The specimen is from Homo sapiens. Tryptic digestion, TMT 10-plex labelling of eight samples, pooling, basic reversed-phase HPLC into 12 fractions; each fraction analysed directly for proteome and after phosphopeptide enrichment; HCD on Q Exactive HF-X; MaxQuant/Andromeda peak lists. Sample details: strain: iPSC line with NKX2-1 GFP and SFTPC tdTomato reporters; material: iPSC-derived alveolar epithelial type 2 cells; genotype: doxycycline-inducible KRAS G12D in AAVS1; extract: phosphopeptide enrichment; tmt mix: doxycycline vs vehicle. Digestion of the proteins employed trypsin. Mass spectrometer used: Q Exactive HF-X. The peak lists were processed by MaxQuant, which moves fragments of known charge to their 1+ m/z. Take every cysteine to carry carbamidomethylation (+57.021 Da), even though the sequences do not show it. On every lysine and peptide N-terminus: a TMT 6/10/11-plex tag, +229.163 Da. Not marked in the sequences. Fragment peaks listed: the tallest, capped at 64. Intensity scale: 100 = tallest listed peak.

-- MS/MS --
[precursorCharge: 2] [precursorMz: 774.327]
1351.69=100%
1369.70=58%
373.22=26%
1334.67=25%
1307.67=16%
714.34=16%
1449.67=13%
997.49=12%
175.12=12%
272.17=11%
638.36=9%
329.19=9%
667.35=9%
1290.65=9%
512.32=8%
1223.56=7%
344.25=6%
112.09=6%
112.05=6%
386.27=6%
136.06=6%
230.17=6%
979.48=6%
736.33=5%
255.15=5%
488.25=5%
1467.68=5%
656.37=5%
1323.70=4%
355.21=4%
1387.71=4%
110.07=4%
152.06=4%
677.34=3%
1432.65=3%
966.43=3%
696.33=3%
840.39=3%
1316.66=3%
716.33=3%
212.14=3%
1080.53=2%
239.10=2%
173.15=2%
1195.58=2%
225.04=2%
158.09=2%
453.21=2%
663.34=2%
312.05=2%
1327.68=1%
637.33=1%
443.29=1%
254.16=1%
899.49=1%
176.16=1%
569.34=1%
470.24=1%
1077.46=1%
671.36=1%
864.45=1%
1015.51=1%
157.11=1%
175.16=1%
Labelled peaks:
mz,ion
175.12,y1+
272.17,y2+
373.22,y3+
488.25,y4+
714.34,y6+
386.27,b1+
443.29,b2+
157.11,y1-H2O+
158.09,y1-NH3+
254.16,y2-H2O+
255.15,y2-NH3+
355.21,y3-H2O+
470.24,y4-H2O+
696.33,y6-H2O+
840.39,y8-H3PO4+
512.32,b3-H3PO4+
569.34,b4-H3PO4+
736.33,b5-H3PO4+
1077.46,b8-H3PO4+
112.09,immonium R-NH3
230.17,tag ion
Putative peptide: RGS(+79.97)GS(+79.97)PEDTPR (90%); alternatively RGS(+79.97)GSPEDT(+79.97)PR (10%)
Localization is not certain.
Mods: phosphorylation on S3 and phosphorylation on S5; Formula: C53[13C]4H97N18[15N]O27P2; Monoisotopic mass: 1546.6381 Da; Intensity explained: 26%; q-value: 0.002; Protein match: Dedicator of cytokinesis protein 6 (DOCK6, Q96HP0); Location: 174-184; Neutral mass: 1546.639 Da; Order taken from the database: S3-S5, P6-E7